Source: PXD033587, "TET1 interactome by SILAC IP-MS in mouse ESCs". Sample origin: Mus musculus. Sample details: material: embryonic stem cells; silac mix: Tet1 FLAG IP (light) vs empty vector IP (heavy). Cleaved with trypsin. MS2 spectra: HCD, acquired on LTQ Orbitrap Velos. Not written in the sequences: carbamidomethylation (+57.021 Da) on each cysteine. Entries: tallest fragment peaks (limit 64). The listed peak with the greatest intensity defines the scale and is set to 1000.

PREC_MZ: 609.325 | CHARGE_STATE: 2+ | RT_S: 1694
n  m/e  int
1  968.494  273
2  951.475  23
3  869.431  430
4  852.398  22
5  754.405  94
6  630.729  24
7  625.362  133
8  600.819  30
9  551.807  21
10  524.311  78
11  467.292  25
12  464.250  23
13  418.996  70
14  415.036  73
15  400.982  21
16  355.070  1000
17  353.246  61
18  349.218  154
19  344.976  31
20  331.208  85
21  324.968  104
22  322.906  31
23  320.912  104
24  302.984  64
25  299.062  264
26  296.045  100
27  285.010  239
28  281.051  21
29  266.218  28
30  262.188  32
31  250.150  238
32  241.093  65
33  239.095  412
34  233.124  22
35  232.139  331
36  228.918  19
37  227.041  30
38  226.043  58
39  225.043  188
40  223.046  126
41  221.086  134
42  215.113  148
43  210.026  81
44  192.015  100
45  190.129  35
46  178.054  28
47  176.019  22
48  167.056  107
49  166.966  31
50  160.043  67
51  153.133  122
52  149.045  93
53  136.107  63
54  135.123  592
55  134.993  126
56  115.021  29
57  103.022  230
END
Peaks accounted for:
y1: 153.133
y2: 266.218
y3: 353.246
y4: 467.292
y5: 524.311
y6: 625.362
y7: 754.405
y8: 869.431
y9: 968.494
y10 2+: 551.807
b2: 250.150
b3: 349.218
b4: 464.250
y1-H2O: 135.123
y1-NH3: 136.107
y8-NH3: 852.398
y9-NH3: 951.475
b2-H2O: 232.139
b2-NH3: 233.124
b3-H2O: 331.208
First choice: DK(+6)VDETGNSLK(+6), 0.99
Modifications: a heavy SILAC label on K2 and a heavy SILAC label on K11
Molecular formula: C37[13C]12H84N14O21
Calculated mass: 1216.6338 Da
Bond coverage: 10 of 10
From protein: DNA topoisomerase 2-alpha (Top2a, Q01320)
Taxon: Mus musculus
Measured neutral mass: 1216.635 Da
Stretches of unproven order: none